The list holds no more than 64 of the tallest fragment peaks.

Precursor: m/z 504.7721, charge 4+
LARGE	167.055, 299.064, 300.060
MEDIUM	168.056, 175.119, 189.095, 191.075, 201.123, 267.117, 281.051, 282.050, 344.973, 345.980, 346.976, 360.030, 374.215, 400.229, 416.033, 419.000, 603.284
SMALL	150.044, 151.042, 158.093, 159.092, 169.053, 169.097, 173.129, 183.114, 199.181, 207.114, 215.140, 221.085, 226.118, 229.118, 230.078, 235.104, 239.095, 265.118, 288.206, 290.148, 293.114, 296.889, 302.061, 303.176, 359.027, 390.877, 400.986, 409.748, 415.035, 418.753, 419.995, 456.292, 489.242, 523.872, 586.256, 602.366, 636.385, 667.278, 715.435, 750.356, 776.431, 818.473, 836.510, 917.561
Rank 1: KVTHAVVTVPAYFNDAQR
Estimated confidence: probable
Alternative assignments: none
Calculated monoisotopic mass: 2015.0589 Da
Intensity explained: 14%
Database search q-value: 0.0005
Organism: Homo sapiens
Ion assignments:
| m/z | ion |
|---|---|
| 175.12 | y1 |
| 374.22 | y3 |
| 603.28 | y5 |
| 750.36 | y6 |
| 489.24 | y4 |
| 409.75 | b8-H2O²⁺ |
| 158.09 | y1-NH3 |
| 636.39 | b6 |
| 836.51 | b8 |
| 303.18 | y2 |
| 586.26 | y5-NH3 |
| 917.56 | b9-H2O |
| 418.75 | b8²⁺ |

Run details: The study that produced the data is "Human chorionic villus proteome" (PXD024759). organism=Homo sapiens. Recorded for this sample: material: chorionic villus. Digestion of the proteins employed trypsin. Instrument of acquisition: Q Exactive.